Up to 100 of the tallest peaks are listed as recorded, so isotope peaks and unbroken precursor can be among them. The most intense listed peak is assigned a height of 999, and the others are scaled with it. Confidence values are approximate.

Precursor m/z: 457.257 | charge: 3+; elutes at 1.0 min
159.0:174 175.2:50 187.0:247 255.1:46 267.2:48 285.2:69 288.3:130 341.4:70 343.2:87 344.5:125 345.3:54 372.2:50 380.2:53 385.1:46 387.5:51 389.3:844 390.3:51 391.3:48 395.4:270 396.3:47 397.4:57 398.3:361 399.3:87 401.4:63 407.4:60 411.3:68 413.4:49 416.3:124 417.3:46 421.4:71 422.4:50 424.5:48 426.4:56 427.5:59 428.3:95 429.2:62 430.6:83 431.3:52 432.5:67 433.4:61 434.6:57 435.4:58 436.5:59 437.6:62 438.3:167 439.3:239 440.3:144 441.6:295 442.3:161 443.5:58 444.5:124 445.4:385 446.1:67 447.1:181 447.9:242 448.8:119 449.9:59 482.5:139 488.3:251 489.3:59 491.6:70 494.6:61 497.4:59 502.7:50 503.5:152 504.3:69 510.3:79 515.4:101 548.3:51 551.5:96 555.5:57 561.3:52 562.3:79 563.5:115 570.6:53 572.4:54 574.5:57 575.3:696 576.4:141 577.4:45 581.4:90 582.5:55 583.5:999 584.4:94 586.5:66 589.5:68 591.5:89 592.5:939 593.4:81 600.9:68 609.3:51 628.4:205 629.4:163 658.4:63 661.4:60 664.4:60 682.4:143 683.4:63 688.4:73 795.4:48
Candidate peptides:
1. DAPLIATLSVNQK - 98%
Formula: C60H104N16O20
Calculated mass: 1368.7613 Da
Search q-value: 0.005
Precursor neutral mass: 1368.749 Da
Order not fixed by the main ion series: D1-A2, P3-I5, V10-K13
Peak annotations: {"583.5": "y11-H2O^2", "592.5": "y11^2", "389.3": "y3 or b8-H2O^2", "575.3": "y5", "398.3": "b8^2", "395.4": "y7^2", "488.3": "y4", "187.0": "b2", "159.0": "a2", "682.4": "b7", "576.4": "y5 iso1", "482.5": "b10-H2O^2", "288.3": "y5^2", "581.4": "b6", "510.3": "b5", "688.4": "y6", "683.4": "b7 iso1", "489.3": "y4 iso1", "795.4": "b8"}

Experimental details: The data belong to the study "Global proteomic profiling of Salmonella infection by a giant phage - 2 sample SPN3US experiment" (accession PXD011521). Proteolysis was carried out with trypsin. The instrument was LTQ Orbitrap Velos. Fragment tolerance: 0.5 m/z.